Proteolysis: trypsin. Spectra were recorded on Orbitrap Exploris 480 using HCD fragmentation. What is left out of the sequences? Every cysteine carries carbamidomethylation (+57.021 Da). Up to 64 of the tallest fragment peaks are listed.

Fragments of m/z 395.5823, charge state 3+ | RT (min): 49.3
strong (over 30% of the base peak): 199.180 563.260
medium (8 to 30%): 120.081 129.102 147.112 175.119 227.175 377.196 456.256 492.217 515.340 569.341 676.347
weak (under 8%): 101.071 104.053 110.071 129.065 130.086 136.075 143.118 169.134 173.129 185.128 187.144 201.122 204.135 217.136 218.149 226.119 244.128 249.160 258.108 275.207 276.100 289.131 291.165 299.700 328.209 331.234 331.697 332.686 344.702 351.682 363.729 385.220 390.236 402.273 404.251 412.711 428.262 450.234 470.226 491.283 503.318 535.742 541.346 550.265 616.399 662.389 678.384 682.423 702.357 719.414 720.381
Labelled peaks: 147.112 y(1); 275.207 y(2); 390.236 y(3); 503.318 y(4); 616.399 y(5); 385.220 b(3); 456.256 b(4); 569.341 b(5); 682.423 b(6); 129.102 y(1)-H2O; 130.086 y(1)-NH3; 299.700 y(5)-H2O^2; 428.262 a(4); 541.346 a(5)
Leading candidate: RDLALLIDKK (0.90)
Error: -3.2 ppm
Intensity explained: 18%
Bond coverage: 7 of 9
From protein: Phenylalanine--tRNA ligase beta subunit (pheT, A0A6N2S8Z9)
Looks chimeric with: AGM[+15.9949]IALAK, charge 2, m/z 395.73; its peaks: 129.065 b(2); 218.149 y(2); 276.100 b(3); 331.234 y(3); 402.273 y(4); 662.389 y(6); 719.414 y(7)